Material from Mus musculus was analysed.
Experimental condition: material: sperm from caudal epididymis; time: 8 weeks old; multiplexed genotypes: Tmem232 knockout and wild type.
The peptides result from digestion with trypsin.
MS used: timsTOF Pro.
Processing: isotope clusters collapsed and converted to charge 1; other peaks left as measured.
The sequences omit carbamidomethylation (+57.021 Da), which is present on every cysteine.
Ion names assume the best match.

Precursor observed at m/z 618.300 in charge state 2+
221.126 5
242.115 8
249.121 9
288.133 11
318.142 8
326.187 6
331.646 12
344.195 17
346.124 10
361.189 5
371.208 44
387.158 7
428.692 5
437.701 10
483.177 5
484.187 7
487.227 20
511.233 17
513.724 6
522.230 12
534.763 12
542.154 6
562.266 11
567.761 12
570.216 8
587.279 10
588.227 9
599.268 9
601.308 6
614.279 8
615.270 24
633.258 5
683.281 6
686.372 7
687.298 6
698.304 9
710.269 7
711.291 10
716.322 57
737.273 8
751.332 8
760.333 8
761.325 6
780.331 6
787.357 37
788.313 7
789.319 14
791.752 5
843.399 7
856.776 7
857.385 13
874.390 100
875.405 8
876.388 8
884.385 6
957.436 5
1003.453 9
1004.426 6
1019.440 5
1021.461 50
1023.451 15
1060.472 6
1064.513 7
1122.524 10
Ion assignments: y3 371.208 | y5 615.270 | y6 716.322 | y7 787.357 | y8 874.390 | y8^2 437.701 | y9 1021.461 | y9^2 511.233 | y10 1122.524 | y6-18 698.304 | y8-18^2 428.692 | y9-18 1003.453 | y9-17 1004.426 | b3-18 344.195 | internal-TF 249.121 | internal-TED 346.124
Proposed sequence: LTFSATEDHSK
Certainty: 0.99
Mods: none
Molecular formula: C53H82N14O20
Intensity explained: 51%
Bonds covered: 7 of 10
Order not fixed by the main ion series: E7-D8, H9-K11